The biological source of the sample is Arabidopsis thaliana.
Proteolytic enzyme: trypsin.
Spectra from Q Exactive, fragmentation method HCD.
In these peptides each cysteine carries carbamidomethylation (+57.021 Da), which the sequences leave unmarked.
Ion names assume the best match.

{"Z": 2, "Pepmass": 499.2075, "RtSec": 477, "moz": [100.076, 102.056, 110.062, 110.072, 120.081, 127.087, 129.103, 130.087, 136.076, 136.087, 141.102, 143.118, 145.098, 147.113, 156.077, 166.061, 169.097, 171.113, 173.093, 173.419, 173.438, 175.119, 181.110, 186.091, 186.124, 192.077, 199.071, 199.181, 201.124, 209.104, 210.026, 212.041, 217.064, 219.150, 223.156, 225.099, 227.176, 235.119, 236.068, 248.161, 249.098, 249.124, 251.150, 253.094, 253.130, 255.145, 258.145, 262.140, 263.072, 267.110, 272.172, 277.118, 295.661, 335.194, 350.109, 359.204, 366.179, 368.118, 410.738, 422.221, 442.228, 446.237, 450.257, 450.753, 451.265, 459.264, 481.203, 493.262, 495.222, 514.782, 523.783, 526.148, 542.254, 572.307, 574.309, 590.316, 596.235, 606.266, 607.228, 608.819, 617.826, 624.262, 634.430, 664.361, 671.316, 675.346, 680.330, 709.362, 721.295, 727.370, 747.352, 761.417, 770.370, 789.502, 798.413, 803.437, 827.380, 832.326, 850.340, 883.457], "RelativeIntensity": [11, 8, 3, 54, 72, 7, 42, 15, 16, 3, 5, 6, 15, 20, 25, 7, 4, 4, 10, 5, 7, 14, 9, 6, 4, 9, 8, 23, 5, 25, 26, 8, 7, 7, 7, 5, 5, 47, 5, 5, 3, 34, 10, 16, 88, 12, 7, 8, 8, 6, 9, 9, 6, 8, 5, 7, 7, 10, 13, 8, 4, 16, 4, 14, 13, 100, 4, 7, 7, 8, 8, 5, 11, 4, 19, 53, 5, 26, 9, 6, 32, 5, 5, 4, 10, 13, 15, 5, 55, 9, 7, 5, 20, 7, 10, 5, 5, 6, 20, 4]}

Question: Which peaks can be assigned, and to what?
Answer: {"175.119": "y1", "272.172": "y2", "359.204": "y3", "446.237": "y4", "606.266": "y5", "721.295": "y6", "850.340": "y7", "277.118": "b2", "255.145": "y2-NH3", "832.326": "y7-H2O", "249.124": "a2", "102.056": "Imm-E", "120.081": "Imm-F"}

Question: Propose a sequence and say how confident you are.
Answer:
- FEDCSSPR, very strong, 99%